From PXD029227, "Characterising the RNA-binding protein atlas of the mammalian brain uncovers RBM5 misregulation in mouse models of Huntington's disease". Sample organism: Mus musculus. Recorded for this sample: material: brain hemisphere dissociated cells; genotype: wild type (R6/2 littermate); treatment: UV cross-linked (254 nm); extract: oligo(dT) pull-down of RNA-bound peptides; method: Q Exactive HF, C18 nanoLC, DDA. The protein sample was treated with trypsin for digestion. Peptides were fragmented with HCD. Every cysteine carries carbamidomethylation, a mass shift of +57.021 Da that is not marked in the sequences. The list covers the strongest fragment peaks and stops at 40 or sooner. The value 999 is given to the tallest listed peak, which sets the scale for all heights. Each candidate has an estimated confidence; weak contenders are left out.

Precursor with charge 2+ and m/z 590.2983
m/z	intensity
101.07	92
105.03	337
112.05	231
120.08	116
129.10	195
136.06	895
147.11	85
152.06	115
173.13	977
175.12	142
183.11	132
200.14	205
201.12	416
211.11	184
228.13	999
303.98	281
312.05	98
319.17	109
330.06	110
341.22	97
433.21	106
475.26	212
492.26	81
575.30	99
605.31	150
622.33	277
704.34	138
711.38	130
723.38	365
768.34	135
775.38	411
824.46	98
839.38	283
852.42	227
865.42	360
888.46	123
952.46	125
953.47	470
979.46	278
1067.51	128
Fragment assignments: 175.12 [y1]; 200.14 [a2]; 211.11 [b2-NH3]; 228.13 [b2]; 341.22 [b3]; 492.26 [y4]; 575.30 [y5-CH4SO]; 704.34 [y6-CH4SO]; 768.34 [y6]; 775.38 [y7-CH4SO]; 839.38 [y7]; 888.46 [y8-CH4SO]; 952.46 [y8]
Ranked matches:
* INIAEM[Oxidation]AVM[Oxidation]R	0.99
Mods: oxidation on M6 and oxidation on M9 | Calculated monoisotopic mass: 1178.5788 Da | Intensity explained: 30% | Backbone bonds with an ion: 5 of 9 | Protein: Contactin-associated protein 1 (Cntnap1, O54991) | Precursor neutral mass: 1178.582 Da | Order not shown by the fragments: I1-N2, E5-M6, A7-M9